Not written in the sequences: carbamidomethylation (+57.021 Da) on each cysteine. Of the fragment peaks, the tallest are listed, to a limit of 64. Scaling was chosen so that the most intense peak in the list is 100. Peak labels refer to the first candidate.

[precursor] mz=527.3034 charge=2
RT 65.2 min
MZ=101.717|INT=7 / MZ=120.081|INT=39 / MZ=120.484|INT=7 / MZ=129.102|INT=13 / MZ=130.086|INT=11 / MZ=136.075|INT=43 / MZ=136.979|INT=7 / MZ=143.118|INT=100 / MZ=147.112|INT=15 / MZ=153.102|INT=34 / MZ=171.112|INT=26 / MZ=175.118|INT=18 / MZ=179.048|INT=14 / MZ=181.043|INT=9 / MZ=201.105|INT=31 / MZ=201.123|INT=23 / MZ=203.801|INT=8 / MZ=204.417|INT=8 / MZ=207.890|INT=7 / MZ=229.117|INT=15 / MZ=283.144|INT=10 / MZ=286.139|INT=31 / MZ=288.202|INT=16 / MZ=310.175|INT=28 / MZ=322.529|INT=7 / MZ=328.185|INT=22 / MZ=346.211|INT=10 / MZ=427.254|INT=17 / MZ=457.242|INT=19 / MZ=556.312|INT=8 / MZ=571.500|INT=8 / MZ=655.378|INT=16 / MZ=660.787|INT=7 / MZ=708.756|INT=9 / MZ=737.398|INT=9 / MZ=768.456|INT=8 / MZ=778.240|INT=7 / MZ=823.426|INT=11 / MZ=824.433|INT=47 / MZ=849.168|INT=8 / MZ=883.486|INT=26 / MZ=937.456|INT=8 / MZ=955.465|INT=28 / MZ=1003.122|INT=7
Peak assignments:
147.112 y1 +K
310.175 y2 +Y
457.242 y3 +F
556.312 y4 +V
655.378 y5 +V
768.456 y6 +I
883.486 y7 +D
171.112 b2 +GL
286.139 b3 +D
129.102 y1-H2O
130.086 y1-NH3
153.102 b2-H2O
143.118 a2
201.123 internal-LD-CO
229.117 internal-LD
328.185 internal-DIV
346.211 internal-VVF
427.254 internal-DIVV
120.081 imm(F)
136.075 imm(Y)
Hits:
  GLDIVVFYK: 0.99
Mods: none
Calculated monoisotopic mass: 1052.5906 Da
Error: +1.5 ppm
Matched intensity: 63%
Backbone bonds with an ion: 7 of 8
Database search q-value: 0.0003

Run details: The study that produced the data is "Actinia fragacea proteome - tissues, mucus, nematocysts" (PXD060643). Organism(s): Actinia fragacea. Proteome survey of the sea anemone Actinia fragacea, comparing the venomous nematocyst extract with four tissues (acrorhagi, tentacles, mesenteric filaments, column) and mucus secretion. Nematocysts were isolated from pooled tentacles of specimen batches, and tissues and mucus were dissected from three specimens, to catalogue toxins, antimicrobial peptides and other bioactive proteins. Recorded for this sample: material: nematocysts; extract: SDT buffer protein extract, trypsin digest. Cleavage enzyme: trypsin. Recorded on Q Exactive HF.